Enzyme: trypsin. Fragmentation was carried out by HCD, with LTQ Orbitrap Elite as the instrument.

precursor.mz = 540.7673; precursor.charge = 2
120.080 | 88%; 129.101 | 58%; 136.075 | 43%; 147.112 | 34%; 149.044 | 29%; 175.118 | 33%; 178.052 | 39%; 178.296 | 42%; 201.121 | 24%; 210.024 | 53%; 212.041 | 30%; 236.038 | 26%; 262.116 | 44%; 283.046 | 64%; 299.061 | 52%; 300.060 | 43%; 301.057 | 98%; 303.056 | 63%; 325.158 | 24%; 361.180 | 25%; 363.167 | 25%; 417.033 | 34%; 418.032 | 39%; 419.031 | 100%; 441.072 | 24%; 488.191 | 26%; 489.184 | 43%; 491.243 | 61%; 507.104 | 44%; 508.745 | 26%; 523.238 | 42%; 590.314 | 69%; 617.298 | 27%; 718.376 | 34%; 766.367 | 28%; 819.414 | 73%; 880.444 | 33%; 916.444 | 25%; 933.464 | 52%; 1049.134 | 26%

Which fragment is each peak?
147.112 → y1
491.243 → y5
590.314 → y6
718.376 → y7
933.464 → y9
262.116 → b2
363.167 → b3
819.414 → b8
129.101 → y1-H2O
916.444 → y9-NH3
120.080 → F immonium

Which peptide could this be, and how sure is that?
FNTQVGTADK
Probability correct: 99%